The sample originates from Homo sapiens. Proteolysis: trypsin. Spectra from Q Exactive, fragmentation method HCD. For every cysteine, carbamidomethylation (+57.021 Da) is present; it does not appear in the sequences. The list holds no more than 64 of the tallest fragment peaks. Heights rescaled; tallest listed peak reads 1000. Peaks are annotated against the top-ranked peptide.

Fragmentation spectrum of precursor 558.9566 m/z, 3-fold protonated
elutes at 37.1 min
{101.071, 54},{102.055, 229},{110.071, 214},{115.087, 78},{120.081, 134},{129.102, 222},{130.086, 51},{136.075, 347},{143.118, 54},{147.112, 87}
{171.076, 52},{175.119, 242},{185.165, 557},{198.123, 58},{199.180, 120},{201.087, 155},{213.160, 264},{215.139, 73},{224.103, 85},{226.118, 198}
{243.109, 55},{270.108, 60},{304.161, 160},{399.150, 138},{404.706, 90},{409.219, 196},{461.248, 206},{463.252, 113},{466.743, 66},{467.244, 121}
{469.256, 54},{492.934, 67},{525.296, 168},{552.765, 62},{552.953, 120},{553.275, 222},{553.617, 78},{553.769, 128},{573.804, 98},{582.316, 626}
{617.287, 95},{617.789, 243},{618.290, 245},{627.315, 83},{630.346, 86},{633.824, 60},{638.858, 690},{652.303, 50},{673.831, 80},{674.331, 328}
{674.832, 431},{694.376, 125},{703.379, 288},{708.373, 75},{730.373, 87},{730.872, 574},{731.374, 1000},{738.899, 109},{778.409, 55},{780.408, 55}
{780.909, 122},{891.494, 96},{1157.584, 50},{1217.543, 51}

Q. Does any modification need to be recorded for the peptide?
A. Yes, this peptide carries cyclisation to pyroglutamate on the N-terminus.

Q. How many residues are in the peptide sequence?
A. The peptide has 14 residues.

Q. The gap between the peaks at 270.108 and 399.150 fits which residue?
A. Gap 129.042: glutamate (E), residue mass 129.043.

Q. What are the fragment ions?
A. 175.119 is y1+, 409.219 is y3+, 652.303 is y5+, 404.706 is y6++, 461.248 is y7++, 525.296 is y8++, 582.316 is y9++, 638.858 is y10++, 703.379 is y11++, 469.256 is y11+++, 738.899 is y12++, 492.934 is y12+++, 270.108 is b3+, 399.150 is b4+, 633.824 is b11++, 573.804 is y9-NH3++, 630.346 is y10-NH3++, 694.376 is y11-H2O++, 171.076 is a2+, 552.953 is precursor-H2O+++, 553.275 is precursor-NH3+++, 101.071 is imm. Q, 102.055 is imm. E, 136.075 is imm. Y

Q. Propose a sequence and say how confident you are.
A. {"[Gln->pyro-Glu]-QSAELNKLRQDYAR": "99%"}